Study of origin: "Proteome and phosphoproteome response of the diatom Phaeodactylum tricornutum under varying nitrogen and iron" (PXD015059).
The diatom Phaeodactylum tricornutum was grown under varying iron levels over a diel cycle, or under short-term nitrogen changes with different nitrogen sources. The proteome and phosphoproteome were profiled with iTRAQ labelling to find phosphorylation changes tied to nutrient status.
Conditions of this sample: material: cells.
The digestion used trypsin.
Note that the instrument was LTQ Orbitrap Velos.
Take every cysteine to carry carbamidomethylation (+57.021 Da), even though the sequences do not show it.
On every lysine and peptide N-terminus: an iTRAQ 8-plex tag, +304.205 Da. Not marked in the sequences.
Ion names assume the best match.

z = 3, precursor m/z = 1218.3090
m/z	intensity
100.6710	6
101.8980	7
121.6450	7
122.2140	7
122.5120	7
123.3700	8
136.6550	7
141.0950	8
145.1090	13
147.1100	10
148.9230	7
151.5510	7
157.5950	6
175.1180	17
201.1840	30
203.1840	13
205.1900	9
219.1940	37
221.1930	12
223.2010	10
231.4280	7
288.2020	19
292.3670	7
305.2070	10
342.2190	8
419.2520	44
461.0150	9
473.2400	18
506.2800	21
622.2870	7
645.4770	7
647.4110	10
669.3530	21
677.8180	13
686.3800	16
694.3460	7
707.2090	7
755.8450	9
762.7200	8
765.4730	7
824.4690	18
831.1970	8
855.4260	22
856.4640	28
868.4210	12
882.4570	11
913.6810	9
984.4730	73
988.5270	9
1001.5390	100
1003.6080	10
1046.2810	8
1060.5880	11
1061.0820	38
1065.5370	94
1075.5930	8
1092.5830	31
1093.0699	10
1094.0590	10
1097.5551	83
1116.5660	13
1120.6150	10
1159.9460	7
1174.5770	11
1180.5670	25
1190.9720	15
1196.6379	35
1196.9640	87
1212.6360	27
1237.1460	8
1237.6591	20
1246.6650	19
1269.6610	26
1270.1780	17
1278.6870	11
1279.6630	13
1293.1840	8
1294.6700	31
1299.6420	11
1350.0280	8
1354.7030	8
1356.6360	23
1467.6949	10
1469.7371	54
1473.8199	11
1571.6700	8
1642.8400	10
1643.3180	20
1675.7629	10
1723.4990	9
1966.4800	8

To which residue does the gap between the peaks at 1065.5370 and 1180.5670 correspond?
The gap comes to 115.0300. The residue that fits is aspartate (D), residue mass 115.0269.

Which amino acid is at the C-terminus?
Arginine [R].

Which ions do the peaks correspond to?
y1 (175.12); y2 (288.20); y9 (1065.54); y10 (1180.57); y12²⁺ (856.46); y16²⁺ (1092.58); y19²⁺ (1278.69); b1 (419.25); b2 (506.28); b3 (669.35); b4 (855.43); b5 (984.47); b6 (1097.56); b7 (1299.64); b8 (1356.64); b9 (1469.74); b16²⁺ (1294.67); y9-CH4SO (1001.54); y10-CH4SO (1116.57); y12-CH4SO²⁺ (824.47); y16-CH4SO²⁺ (1060.59); y19-H2O²⁺ (1269.66); y19-NH3²⁺ (1270.18); precursor-CH4SO³⁺ (1196.96); precursor-NH3³⁺ (1212.64); internal-PLFD (473.24)

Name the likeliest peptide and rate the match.
NSYWELW[Oxidation]GLPLFDVKDPASVM[Oxidation]FELR (85%)

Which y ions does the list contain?
y1, y2, y9, y10, y12, y16 and y19.

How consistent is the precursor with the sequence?
With a calculated m/z of 1218.3038, the error comes to +4.2 ppm.